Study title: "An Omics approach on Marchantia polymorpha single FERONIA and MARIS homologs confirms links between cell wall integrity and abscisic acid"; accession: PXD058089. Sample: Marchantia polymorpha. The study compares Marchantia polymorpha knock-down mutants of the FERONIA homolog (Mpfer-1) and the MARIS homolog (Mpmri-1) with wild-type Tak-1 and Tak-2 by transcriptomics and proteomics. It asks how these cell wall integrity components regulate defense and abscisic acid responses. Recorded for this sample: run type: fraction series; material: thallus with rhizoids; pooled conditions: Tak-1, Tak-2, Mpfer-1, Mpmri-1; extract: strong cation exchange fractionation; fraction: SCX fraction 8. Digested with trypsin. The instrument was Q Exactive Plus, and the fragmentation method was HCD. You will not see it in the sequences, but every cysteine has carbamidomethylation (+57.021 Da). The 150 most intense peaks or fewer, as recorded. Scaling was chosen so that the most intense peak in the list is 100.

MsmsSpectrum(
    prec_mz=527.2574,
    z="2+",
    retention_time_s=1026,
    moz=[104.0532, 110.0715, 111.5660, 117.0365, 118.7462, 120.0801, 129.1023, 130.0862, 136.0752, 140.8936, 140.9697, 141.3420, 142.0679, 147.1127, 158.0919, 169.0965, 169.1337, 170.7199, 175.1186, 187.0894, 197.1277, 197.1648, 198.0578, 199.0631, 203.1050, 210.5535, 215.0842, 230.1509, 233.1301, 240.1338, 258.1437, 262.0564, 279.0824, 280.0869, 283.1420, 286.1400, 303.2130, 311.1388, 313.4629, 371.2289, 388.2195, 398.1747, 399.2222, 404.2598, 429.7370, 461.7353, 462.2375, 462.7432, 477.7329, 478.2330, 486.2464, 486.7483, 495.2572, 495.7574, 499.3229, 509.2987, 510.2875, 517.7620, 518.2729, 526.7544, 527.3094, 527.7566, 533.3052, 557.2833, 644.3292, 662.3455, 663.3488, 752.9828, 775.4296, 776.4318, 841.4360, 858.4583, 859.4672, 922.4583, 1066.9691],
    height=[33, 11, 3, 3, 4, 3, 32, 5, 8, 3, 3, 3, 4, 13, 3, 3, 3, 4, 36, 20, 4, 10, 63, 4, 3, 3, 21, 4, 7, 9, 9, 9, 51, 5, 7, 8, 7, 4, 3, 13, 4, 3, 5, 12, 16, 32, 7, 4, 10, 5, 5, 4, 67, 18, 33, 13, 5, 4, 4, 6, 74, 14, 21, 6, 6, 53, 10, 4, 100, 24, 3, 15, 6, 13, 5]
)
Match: MM(ox)IEETKR (prob. 99%)
Mods: oxidation on M2
Chemical formula: C42H76N12O15S2
Calculated mass: 1052.4995 Da
Share of listed intensity explained: 52%
Cleavages seen: 7 of 7
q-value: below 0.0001
Protein match: T-complex protein 1 subunit epsilon (AXG93_392s1240, A0A176WSJ9)
Location: 389-396
Organism: Marchantia polymorpha
Measured neutral mass: 1052.500 Da
Residues whose order the peaks leave open: none
Peaks accounted for: 104.0532 immonium M, 158.0919 y1-NH3+, 175.1186 y1+, 215.0842 b2-CH4SO+, 230.1509 int. TK, 279.0824 b2+, 280.0869 b2+ 13C, 303.2130 y2+, 388.2195 y6++, 404.2598 y3+, 429.7370 y7-CH4SO++, 461.7353 y7++, 462.2375 y7++ 13C, 462.7432 y7++ 13C2, 495.2572 precursor-CH4SO++, 495.7574 precursor-CH4SO++ 13C, 533.3052 y4+, 644.3292 y5-H2O+, 662.3455 y5+, 663.3488 y5+ 13C, 775.4296 y6+, 776.4318 y6+ 13C, 922.4583 y7+